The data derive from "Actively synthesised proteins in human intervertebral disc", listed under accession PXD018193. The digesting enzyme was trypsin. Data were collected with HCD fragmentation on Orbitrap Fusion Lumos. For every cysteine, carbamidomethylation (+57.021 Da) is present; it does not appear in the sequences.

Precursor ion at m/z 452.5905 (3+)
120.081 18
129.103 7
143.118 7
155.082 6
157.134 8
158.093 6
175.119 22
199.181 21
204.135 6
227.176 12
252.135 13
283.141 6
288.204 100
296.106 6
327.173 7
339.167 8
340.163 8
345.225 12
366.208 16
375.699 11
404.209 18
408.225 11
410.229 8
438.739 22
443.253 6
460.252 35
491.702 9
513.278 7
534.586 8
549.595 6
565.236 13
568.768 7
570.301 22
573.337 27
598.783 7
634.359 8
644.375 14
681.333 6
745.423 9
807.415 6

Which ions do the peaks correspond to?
{"y(1)": 175.119, "y(2)": 288.204, "y(4)": 460.252, "y(5)": 573.337, "y(6)": 644.375, "y(7)": 745.423, "b(2)": 227.176, "b(4)": 443.253, "y(1)-NH3": 158.093, "a(2)": 199.181}

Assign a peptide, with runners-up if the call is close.
LLESPATALGDIR
Probability: 0.99

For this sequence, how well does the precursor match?
Theoretical m/z = 452.5892, thus error = +3.0 ppm.

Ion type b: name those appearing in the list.
b2 and b4.

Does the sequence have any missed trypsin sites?
No site was missed.

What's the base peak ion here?
The signal at m/z 288.204 corresponds to y(2), namely the last 2 residues (IR), charge 1+.